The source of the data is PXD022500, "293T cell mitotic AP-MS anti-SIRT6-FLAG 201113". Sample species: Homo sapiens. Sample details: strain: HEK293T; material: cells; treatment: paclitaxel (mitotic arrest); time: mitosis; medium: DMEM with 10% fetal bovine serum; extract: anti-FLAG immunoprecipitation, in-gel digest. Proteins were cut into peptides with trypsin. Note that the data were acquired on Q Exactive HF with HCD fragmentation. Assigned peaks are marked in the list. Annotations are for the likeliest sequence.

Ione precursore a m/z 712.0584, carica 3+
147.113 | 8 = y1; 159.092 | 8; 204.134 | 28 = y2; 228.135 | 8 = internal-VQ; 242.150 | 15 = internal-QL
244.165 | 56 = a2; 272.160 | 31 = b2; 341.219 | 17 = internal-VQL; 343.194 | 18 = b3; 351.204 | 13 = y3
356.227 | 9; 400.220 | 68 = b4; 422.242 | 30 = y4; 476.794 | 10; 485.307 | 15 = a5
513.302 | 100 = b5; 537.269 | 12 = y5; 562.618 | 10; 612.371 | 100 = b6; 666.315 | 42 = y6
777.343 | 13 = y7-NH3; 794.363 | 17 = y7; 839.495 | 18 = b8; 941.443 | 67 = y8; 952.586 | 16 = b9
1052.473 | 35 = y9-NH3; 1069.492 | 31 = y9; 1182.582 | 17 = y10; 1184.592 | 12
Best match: (cam)-TLAGLVVQLLQFQEDAFGK
Estimated confidence: 0.75
Close rivals: another sequence or form, probability 0.25
Observed mass: 2133.153 Da